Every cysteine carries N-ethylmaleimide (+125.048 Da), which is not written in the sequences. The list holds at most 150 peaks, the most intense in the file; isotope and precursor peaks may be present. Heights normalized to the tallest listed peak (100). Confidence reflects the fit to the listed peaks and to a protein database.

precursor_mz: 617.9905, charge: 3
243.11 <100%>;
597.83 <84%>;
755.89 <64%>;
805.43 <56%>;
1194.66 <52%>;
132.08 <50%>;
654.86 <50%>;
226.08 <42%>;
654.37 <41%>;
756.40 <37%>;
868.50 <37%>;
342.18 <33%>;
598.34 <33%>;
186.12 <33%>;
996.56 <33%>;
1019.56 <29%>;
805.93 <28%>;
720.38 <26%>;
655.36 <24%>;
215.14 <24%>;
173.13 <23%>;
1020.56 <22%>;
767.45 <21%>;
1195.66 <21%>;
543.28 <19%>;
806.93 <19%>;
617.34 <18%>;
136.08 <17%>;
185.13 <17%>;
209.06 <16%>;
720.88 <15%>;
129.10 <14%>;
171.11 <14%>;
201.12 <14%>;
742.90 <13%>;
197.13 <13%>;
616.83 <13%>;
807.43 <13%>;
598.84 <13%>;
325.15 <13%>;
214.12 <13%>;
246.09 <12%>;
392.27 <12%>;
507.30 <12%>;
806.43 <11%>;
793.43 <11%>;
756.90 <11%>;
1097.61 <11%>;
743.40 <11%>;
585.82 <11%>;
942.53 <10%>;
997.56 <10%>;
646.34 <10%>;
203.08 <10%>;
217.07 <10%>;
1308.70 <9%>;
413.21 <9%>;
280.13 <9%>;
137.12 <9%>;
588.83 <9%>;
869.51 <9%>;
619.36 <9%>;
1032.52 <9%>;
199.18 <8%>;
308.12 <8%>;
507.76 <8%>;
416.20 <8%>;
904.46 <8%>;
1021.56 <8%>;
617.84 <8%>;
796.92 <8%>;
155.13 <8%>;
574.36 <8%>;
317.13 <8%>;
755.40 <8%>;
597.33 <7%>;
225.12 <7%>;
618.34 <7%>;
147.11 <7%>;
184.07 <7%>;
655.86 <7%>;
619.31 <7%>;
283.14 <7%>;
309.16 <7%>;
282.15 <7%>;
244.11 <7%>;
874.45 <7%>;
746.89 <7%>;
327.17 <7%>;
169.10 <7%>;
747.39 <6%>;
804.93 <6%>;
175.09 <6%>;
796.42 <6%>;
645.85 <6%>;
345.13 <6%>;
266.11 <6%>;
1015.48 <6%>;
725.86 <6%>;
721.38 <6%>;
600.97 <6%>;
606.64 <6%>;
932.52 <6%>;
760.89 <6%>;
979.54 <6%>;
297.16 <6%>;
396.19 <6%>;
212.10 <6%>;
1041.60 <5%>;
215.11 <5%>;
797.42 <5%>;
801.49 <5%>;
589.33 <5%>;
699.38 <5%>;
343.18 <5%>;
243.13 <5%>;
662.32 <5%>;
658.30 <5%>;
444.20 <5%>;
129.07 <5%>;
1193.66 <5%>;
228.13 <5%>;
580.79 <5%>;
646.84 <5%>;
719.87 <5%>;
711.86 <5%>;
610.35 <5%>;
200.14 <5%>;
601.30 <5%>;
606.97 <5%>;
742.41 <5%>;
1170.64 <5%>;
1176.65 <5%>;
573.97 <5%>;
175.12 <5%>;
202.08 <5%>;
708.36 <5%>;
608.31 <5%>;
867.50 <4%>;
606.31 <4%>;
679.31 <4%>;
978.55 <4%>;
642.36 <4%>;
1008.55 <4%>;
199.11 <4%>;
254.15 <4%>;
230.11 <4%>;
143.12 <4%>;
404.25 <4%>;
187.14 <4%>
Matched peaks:
185.13,y1
392.27,y3
507.30,y4
654.37,y5
767.45,y6
868.50,y7
996.56,y8
1097.61,y9
1194.66,y10
597.83,y10++
1308.70,y11
654.86,y11++
720.38,y12++
755.89,y13++
805.43,y14++
243.11,b2
342.18,b3
413.21,b4
658.30,b6
978.55,y8-H2O
979.54,y8-NH3
1176.65,y10-H2O
588.83,y10-H2O++
645.85,y11-H2O++
646.34,y11-NH3++
711.86,y12-NH3++
746.89,y13-H2O++
796.42,y14-H2O++
796.92,y14-NH3++
226.08,b2-NH3
325.15,b3-NH3
396.19,b4-NH3
215.11,a2
143.12,internal-VA-CO
171.11,internal-VA
175.09,internal-AM-CO
187.14,internal-TI-CO
197.13,internal-TI-H2O
199.11,internal-PT
200.14,internal-QV-CO
203.08,internal-AM
212.10,internal-NP
215.14,internal-TI
228.13,internal-QV
230.11,internal-TQ
246.09,internal-MN
309.16,internal-PTQ-H2O
317.13,internal-AMN
327.17,internal-PTQ
416.20,internal-VAMN
244.11,b2 iso1
343.18,b3 iso1
598.34,y10++ iso1
598.84,y10++ iso2
646.84,y11-NH3++ iso1
655.36,y11++ iso1
655.86,y11++ iso2
720.88,y12++ iso1
721.38,y12++ iso2
747.39,y13-H2O++ iso1
756.40,y13++ iso1
756.90,y13++ iso2
797.42,y14-NH3++ iso1
805.93,y14++ iso1
806.43,y14++ iso2
806.93,y14++ iso3
869.51,y7 iso1
997.56,y8 iso1
1195.66,y10 iso1
Candidates, best first:
#1 NQVAMNPTQTIFDAK[+8.0142]R[+10.0083], probability 99%
Modifications: a heavy SILAC label on K15 and a heavy SILAC label on R16
Calculated mass: 1850.9428 Da
Mass error: +3.7 ppm
Share of listed intensity explained: 62%
Cleavages seen: 13 of 15
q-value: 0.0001
Species: Drosophila melanogaster
Precursor neutral mass: 1850.950 Da

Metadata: The material is from Drosophila melanogaster. The sample: strain: S2R+; material: cells; silac mix: Hakai knockdown (heavy) vs lacZ control knockdown (light), forward. Enzyme: trypsin. Tandem mass spectra were obtained on Q Exactive Plus by means of HCD fragmentation.